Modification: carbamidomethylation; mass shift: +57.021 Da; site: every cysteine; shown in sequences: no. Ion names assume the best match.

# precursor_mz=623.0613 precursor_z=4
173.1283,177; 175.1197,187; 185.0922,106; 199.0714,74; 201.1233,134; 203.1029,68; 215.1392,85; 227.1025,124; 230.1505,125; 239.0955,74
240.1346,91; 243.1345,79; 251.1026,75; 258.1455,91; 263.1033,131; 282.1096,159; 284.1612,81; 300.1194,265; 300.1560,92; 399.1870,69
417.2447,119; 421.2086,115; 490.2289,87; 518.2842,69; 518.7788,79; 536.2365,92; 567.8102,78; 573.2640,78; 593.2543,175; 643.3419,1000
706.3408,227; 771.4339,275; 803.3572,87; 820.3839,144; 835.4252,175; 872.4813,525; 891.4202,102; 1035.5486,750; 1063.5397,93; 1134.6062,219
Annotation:
175.1197	y1
417.2447	y3
643.3419	y5
771.4339	y6
872.4813	y7
1035.5486	y8
518.2842	y8++
1134.6062	y9
567.8102	y9++
835.4252	y14++
258.1455	b2
421.2086	b3
536.2365	b4
593.2543	b5
706.3408	b6
820.3839	b7
891.4202	b8
240.1346	b2-H2O
803.3572	b7-NH3
230.1505	a2
173.1283	internal TV-CO
185.0922	internal TT-H2O
201.1233	internal TV
203.1029	internal TT
215.1392	internal EI-CO
227.1025	internal PE
243.1345	internal EI
263.1033	internal FD
What it could be:
1) KEYDGLNAFDTTVYTKPEIER: 0.99
Molecular formula: C111H169N27O38 | Matched intensity: 82% | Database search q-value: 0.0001 | Protein: 3-isopropylmalate dehydrogenase (MMYC01_207735, A0A175VWJ3) | Position in protein: 148-168 | Observed mass: 2488.216 Da | Residues whose order the peaks leave open: K1-E2, F9-T12, P17-E18, I19-E20

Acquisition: Species: Madurella mycetomatis. Madurella mycetomatis grain formation was studied in a Galleria mellonella larval infection model by transcriptomics. Conditions of this sample: strain: MM55; material: mycelia; treatment: iron limitation; time: 7 days; medium: iron-deplete yeast nitrogen base with glucose and glutamine, pH 6.5; extract: SDS lysate, FASP tryptic digest. Cleavage enzyme: trypsin. The spectra come from Q Exactive, and fragmentation was by HCD.